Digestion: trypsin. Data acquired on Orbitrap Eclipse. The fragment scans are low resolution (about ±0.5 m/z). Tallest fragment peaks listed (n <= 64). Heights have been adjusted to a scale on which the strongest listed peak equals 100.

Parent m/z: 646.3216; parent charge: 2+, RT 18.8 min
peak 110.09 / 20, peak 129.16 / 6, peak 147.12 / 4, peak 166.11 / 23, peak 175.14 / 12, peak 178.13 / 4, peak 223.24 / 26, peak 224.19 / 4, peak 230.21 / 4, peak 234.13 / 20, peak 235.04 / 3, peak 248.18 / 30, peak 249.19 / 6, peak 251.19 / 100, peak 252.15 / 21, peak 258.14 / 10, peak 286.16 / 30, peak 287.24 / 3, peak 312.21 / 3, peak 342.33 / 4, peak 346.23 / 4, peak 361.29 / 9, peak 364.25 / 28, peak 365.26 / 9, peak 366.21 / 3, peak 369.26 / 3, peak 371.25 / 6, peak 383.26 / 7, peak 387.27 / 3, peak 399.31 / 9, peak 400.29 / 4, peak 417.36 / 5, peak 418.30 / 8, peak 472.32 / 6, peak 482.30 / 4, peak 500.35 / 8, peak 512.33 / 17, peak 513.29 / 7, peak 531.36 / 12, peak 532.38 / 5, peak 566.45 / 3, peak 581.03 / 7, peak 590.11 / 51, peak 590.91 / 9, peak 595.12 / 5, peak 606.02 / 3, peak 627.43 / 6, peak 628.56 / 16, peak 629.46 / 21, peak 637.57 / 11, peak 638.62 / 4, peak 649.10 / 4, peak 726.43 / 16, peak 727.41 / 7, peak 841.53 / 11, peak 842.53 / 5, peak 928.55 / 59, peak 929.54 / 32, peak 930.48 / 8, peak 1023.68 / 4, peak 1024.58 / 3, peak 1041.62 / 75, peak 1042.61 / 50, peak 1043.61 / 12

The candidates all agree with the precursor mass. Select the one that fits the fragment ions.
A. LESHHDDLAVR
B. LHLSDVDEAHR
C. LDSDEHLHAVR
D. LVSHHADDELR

LHLSDVDEAHR, option B.

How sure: 0.99
Marked peaks: immonium H at 110.09 | y1 at 175.14 | a2 at 223.24 | b2 at 251.19 | y2 at 312.21 | b3-18 at 346.23 | b3 at 364.25 | y3 at 383.26 | y4 at 512.33 | y4+i at 513.29 | b5 at 566.45 | y10^2 at 590.11 | y5 at 627.43 | precursor-18^2 at 637.57 | y6 at 726.43 | y6+i at 727.41 | y7 at 841.53 | y7+i at 842.53 | y8 at 928.55 | y8+i at 929.54 | y9-18 at 1023.68 | y9 at 1041.62 | y9+i at 1042.61